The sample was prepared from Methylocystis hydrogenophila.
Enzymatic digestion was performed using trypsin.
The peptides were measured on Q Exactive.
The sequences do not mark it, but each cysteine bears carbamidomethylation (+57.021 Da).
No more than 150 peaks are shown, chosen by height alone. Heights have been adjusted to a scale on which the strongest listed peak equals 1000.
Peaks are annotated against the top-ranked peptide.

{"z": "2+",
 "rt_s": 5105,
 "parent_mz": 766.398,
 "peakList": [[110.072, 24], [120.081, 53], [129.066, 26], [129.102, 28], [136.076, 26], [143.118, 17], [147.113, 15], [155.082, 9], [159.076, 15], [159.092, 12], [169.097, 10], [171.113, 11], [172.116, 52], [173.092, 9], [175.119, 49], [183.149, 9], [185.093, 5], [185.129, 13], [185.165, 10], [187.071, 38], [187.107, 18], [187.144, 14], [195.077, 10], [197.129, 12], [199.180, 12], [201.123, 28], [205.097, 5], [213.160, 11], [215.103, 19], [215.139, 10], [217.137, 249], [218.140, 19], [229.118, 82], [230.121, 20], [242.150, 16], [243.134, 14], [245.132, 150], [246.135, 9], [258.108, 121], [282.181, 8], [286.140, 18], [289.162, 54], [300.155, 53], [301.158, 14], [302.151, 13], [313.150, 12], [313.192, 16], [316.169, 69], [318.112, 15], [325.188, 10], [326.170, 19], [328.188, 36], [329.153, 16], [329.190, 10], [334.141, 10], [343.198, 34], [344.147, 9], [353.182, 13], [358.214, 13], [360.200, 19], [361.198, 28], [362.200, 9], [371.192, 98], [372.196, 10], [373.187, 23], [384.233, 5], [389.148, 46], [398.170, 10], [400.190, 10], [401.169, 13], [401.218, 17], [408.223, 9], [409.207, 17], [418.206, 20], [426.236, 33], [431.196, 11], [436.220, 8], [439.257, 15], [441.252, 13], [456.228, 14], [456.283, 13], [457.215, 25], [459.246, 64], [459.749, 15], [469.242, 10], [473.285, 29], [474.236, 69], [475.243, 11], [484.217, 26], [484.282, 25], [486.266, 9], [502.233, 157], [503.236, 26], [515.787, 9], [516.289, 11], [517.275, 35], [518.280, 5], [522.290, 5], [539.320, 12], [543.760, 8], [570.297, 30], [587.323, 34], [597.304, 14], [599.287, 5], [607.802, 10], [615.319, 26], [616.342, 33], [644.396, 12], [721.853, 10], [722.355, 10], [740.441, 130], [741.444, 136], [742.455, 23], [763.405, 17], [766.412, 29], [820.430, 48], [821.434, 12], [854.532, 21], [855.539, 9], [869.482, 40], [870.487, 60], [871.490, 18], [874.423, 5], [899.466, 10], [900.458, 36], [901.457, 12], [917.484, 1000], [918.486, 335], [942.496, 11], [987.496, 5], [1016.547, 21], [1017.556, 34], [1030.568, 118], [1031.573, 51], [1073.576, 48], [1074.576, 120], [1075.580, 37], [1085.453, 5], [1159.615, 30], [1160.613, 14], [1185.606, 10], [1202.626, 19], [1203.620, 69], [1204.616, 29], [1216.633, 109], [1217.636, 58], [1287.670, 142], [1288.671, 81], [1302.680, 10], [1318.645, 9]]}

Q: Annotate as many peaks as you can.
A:
| m/z | ion |
|---|---|
| 120.081 | imm. F |
| 129.066 | internal AG |
| 155.082 | internal PG |
| 159.076 | internal GE-CO |
| 175.119 | y1+ |
| 185.129 | internal LA |
| 187.071 | internal GE |
| 201.123 | internal VE-CO |
| 205.097 | internal GF |
| 215.139 | internal EI-CO |
| 217.137 | a2+ |
| 218.140 | a2+ isotope |
| 229.118 | internal VE |
| 230.121 | internal VE isotope |
| 242.150 | internal LAG |
| 243.134 | internal EI |
| 245.132 | b2+ |
| 246.135 | b2+ isotope |
| 258.108 | internal AGE |
| 289.162 | y2+ |
| 300.155 | internal GEI |
| 301.158 | internal GEI isotope |
| 302.151 | internal PGF |
| 316.169 | b3+ |
| 328.188 | internal VVE |
| 329.190 | internal VVE isotope |
| 371.192 | internal LAGE |
| 372.196 | internal LAGE isotope |
| 373.187 | b4+ |
| 400.190 | y3-H2O+ |
| 401.218 | internal PGFV |
| 418.206 | y3+ |
| 459.246 | y8++ |
| 459.749 | y8++ isotope |
| 474.236 | a5+ |
| 475.243 | a5+ isotope |
| 502.233 | b5+ |
| 503.236 | b5+ isotope |
| 515.787 | y9++ |
| 516.289 | y9++ isotope |
| 517.275 | y4+ |
| 518.280 | y4+ isotope |
| 587.323 | a6+ |
| 597.304 | b6-H2O+ |
| 615.319 | b6+ |
| 616.342 | y5+ |
| 763.405 | y6+ |
| 820.430 | y7+ |
| 821.434 | y7+ isotope |
| 899.466 | y8-H2O+ |
| 900.458 | y8-NH3+ |
| 901.457 | y8-NH3+ isotope |
| 917.484 | y8+ |
| 918.486 | y8+ isotope |
| 1030.568 | y9+ |
| 1031.573 | y9+ isotope |
| 1159.615 | y10+ |
| 1160.613 | y10+ isotope |
| 1216.633 | y11+ |
| 1217.636 | y11+ isotope |
| 1287.670 | y12+ |
| 1288.671 | y12+ isotope |

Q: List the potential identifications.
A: MLAGEIPGFVVENR (confidence 99%)